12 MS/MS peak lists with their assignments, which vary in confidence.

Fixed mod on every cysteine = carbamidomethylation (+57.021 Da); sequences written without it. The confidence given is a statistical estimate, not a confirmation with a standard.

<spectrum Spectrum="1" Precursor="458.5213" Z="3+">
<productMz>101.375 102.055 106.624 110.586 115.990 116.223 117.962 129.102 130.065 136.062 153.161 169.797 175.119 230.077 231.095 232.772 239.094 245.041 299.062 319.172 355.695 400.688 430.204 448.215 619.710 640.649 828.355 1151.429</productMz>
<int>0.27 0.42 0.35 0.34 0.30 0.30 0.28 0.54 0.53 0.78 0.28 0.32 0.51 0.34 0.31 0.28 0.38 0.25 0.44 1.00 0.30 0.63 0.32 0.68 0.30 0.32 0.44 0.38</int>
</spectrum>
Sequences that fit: unknown

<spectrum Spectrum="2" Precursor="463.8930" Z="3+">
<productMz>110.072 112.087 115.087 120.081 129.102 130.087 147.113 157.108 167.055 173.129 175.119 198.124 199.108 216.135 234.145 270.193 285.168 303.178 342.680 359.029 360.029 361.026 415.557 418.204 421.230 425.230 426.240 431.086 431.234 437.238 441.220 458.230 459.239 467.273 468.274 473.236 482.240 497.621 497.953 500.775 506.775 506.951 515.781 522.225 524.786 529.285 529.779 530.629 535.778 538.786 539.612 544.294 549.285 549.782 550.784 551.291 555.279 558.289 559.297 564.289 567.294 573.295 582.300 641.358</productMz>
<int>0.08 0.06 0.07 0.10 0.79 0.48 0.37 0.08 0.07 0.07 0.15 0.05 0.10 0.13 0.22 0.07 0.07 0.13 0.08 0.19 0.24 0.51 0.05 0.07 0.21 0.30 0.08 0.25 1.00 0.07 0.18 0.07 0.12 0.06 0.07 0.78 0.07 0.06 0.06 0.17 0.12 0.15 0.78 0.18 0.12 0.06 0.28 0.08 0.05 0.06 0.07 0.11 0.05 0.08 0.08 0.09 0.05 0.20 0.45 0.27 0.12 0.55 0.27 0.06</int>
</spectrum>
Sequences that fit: {"RQSS[Phospho]SRFNLSK": "45%", "RQS[Phospho]SSRFNLSK": "35%", "RQSSS[Phospho]RFNLSK": "15%"}
Protein: Serine/threonine-protein phosphatase 2A 56 kDa regulatory subunit delta isoform (PPP2R5D, Q14738)
Location: 86-96
Ion assignments (first sequence): 431.234 p-H3PO4+++, 129.102 y1-H2O, 473.236 b8-H3PO4++, 573.295 b10-H3PO4++, 130.087 y1-NH3, 147.113 y1, 529.779 b9-H3PO4++, 234.145 y2, 522.225 b8++, 441.220 b4-H3PO4, 216.135 y2-H2O, 120.081 immonium F, 426.240 y7++, 342.680 b6-H3PO4++, 285.168 b2, 112.087 immonium R-NH3

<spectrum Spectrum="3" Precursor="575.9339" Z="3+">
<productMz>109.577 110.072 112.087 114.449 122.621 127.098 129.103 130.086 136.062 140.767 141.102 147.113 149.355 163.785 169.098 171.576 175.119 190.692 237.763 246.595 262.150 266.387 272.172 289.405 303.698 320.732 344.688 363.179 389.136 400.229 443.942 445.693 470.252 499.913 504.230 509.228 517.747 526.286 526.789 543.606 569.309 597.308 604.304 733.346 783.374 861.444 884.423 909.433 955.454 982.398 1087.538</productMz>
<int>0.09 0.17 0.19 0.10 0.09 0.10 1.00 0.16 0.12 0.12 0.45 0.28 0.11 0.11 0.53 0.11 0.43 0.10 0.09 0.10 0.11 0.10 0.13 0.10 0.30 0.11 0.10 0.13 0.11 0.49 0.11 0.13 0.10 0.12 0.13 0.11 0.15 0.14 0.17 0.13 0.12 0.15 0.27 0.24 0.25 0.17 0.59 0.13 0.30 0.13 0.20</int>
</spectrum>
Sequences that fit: no reliable match

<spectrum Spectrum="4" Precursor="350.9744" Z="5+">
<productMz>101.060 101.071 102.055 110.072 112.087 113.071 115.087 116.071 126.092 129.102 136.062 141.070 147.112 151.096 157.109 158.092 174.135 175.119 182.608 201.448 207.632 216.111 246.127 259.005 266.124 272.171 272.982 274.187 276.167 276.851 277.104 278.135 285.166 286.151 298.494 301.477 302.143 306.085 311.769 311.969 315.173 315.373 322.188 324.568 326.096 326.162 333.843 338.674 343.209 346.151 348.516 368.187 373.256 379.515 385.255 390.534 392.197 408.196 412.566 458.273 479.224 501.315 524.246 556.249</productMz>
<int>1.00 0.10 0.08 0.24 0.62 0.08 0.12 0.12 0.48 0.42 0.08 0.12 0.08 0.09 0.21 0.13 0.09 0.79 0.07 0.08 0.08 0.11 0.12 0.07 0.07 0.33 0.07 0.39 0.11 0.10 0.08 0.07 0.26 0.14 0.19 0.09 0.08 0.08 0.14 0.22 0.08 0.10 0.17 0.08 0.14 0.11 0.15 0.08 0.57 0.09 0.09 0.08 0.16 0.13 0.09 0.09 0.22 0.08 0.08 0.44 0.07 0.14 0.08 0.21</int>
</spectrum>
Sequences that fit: {"RQS[Phospho]M[Oxidation]KEKEHQVVR": "99%"}
Mods: phosphorylation on S3 and oxidation on M4
Theoretical neutral mass: 1749.8346 Da
Protein: Pinin (PNN, Q9H307)
Location: 287-299
Residues the ladder does not order: R1-Q2, S3-H9
Ion assignments: 175.119 y1, 112.087 immonium R-NH3, 274.187 y2, 285.166 b2, 110.072 immonium H, 157.109 y1-H2O, 373.256 y3, 501.315 y4, 158.092 y1-NH3, 101.071 immonium Q, 102.055 immonium E

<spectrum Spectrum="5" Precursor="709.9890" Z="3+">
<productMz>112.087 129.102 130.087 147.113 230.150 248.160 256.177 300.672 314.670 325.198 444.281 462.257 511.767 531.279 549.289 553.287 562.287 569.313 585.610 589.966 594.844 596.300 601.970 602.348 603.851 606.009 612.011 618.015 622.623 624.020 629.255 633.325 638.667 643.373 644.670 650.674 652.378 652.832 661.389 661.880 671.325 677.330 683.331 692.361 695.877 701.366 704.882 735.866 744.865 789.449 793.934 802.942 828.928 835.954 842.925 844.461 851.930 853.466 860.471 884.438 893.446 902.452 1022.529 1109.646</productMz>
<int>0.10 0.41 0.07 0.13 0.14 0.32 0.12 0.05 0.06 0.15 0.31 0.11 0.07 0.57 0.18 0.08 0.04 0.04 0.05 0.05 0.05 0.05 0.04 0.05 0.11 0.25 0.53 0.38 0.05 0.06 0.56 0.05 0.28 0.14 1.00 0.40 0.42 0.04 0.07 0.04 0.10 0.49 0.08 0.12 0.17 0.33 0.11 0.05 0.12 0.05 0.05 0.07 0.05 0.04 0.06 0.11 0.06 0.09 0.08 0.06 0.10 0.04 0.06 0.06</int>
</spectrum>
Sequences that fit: {"RVS[Phospho]HS[Phospho]PPPKQRSS[Phospho]PVTK": "80%", "RVS[Phospho]HS[Phospho]PPPKQRS[Phospho]SPVTK": "20%"}
Protein: Serine/arginine repetitive matrix protein 1 (SRRM1, Q8IYB3)
Location: 634-650
Ion assignments (first sequence): 629.255 b5-H3PO4, 677.330 p-H3PO4+++, 652.378 y12-H3PO4++, 129.102 y1-H2O, 701.366 y12++, 248.160 y2, 444.281 y4, 325.198 b3-H3PO4, 230.150 y2-H2O, 147.113 y1, 256.177 b2, 692.361 y12-H2O++, 603.851 y11-H3PO4++, 462.257 b4-H3PO4, 112.087 immonium R-NH3, 130.087 y1-NH3, 1109.646 y10-H3PO4, 300.672 y6-H3PO4++

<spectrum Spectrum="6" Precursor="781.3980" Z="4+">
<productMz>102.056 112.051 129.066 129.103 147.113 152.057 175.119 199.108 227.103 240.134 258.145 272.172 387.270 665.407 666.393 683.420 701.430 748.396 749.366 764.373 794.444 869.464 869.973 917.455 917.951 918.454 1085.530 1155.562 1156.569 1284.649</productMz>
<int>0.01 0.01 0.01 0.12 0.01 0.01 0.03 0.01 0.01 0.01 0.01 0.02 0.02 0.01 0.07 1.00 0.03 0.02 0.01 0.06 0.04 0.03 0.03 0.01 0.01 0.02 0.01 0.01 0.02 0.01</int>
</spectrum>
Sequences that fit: no peptide assigned

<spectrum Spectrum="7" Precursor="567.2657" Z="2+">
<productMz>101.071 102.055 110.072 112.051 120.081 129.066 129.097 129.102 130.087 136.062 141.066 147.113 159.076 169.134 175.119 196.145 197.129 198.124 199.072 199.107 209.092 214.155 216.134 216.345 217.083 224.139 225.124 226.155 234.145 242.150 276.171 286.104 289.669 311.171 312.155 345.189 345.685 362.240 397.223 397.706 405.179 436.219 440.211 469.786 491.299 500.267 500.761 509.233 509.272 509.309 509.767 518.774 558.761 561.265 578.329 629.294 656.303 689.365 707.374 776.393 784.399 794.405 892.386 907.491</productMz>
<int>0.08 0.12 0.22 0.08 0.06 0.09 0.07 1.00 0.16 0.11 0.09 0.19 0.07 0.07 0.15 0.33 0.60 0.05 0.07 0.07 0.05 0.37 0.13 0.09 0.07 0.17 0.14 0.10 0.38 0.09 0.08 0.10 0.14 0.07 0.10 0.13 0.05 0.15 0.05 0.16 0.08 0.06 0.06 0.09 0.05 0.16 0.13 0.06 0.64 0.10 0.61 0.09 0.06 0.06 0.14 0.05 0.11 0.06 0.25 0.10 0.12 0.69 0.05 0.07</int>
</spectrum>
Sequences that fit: {"QLSES[Phospho]FKSK": "98%"}
Mods: phosphorylation on S5
Theoretical neutral mass: 1132.5166 Da
Protein: FACT complex subunit SSRP1 (SSRP1, Q08945)
Location: 655-663
Residues the ladder does not order: Q1-L2, S3-S5
Ion assignments: 129.102 y1-H2O, 794.405 y7-H3PO4, 234.145 y2, 214.155 a2, 707.374 y6-H3PO4, 147.113 y1, 224.139 b2-H2O, 397.706 y7-H3PO4++, 130.087 y1-NH3, 362.240 y3, 578.329 y5-H3PO4, 225.124 b2-NH3, 289.669 y5-H3PO4++, 216.134 y2-H2O, 102.055 immonium E, 509.309 y4, 312.155 b3-NH3, 242.150 b2, 101.071 a1, 907.491 y8-H3PO4, 311.171 b3-H2O, 120.081 immonium F, 440.211 b4-H2O, 491.299 y4-H2O, 892.386 y7

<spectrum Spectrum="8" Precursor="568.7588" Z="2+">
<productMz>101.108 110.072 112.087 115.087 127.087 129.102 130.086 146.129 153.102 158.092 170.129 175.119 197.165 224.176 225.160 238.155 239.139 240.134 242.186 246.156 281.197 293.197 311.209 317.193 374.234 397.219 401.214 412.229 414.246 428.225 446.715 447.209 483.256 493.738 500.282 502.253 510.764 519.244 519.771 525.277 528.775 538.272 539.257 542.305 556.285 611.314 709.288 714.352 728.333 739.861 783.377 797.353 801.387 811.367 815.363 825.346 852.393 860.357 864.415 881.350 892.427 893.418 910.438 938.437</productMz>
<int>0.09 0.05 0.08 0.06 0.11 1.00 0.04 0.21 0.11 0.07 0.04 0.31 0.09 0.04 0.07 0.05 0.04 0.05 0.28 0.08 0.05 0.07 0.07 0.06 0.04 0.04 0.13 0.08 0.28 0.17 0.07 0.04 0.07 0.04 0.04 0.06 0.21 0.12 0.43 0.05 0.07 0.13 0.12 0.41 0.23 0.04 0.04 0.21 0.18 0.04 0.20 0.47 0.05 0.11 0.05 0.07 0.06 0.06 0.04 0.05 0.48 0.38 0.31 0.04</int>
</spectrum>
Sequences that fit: no confident match

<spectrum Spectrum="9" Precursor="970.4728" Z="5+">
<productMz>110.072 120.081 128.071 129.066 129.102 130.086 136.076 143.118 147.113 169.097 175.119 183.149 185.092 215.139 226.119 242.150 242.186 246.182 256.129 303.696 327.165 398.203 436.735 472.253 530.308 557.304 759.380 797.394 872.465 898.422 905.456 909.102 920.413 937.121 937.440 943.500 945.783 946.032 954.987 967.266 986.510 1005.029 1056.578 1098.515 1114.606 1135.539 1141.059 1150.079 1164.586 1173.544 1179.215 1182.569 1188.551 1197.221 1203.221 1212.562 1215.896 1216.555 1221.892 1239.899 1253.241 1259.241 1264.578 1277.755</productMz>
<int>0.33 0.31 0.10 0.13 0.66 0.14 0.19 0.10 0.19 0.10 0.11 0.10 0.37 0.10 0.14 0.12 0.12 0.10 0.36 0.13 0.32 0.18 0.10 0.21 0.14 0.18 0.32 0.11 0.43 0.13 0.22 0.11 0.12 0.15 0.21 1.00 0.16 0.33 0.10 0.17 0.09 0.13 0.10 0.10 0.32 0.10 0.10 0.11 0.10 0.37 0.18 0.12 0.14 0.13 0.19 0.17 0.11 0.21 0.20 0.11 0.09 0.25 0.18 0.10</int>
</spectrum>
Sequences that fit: unassigned

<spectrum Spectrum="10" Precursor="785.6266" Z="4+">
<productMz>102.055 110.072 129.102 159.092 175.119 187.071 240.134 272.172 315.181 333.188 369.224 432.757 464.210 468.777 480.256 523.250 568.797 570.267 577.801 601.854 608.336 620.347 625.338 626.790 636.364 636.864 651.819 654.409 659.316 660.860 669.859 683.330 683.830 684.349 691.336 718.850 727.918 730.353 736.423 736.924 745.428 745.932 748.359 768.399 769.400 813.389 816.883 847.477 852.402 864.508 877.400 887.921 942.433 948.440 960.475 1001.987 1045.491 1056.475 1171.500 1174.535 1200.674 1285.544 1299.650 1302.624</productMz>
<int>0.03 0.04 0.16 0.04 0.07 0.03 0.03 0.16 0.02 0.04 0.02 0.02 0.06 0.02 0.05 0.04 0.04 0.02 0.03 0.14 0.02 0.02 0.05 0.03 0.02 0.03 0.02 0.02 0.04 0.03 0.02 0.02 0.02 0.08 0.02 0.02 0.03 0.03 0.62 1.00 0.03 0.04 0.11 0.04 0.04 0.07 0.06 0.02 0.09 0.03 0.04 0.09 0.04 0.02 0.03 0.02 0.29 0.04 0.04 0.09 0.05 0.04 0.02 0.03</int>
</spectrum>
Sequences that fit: {"KKHLFS[Phospho]STENLAAGSWKEPAEGGGLSSDR": "40%", "KKHLFSS[Phospho]TENLAAGSWKEPAEGGGLSSDR": "35%", "KKHLFSST[Phospho]ENLAAGSWKEPAEGGGLSSDR": "25%"}
Protein: Rab11 family-interacting protein 1 (RAB11FIP1, Q6WKZ4)
Location: 351-379
Ion assignments (first sequence): 1045.491 y11, 129.102 b2++, 748.359 y8, 1174.535 y12, 887.921 y18++, 852.402 y17++, 175.119 y1, 464.210 y4, 816.883 y16++, 877.400 y9, 523.250 y11++, 159.092 immonium W, 110.072 immonium H, 730.353 y8-H2O, 102.055 immonium E, 1302.624 y13, 626.790 b10++, 577.801 b10-H3PO4++, 654.409 b5, 691.336 y7, 718.850 b12++, 948.440 y10, 683.830 b11++ M+1, 683.330 b11++, 651.819 y13++, 669.859 b12-H3PO4++

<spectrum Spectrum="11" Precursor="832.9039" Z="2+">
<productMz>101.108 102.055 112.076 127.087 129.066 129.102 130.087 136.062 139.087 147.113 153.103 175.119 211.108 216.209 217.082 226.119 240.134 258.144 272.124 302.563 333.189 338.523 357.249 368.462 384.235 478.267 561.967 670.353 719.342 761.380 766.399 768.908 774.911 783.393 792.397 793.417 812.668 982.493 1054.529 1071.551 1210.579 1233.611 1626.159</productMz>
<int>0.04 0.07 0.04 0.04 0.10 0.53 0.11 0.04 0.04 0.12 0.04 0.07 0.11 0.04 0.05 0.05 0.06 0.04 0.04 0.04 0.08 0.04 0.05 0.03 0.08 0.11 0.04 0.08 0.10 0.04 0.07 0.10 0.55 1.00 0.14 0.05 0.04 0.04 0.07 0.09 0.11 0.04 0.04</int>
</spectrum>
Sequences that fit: not identified

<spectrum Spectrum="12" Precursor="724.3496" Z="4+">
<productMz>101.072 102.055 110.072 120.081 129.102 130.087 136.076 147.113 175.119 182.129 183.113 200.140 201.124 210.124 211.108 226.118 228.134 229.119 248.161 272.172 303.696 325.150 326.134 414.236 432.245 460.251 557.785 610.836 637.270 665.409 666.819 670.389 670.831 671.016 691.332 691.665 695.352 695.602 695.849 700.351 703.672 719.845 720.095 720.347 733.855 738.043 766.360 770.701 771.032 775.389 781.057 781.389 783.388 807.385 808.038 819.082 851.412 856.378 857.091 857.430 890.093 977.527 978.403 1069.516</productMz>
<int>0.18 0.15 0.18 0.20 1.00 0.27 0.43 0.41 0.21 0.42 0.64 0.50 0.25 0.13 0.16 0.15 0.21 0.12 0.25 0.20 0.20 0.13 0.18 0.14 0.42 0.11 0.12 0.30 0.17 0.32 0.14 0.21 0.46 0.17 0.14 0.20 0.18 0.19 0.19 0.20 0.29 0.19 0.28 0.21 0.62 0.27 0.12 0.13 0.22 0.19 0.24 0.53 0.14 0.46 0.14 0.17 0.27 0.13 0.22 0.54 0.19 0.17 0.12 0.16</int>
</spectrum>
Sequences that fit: none found

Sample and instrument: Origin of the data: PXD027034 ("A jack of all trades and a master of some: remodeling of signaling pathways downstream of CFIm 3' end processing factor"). Species of origin: Homo sapiens. Spectra were acquired on Q Exactive HF.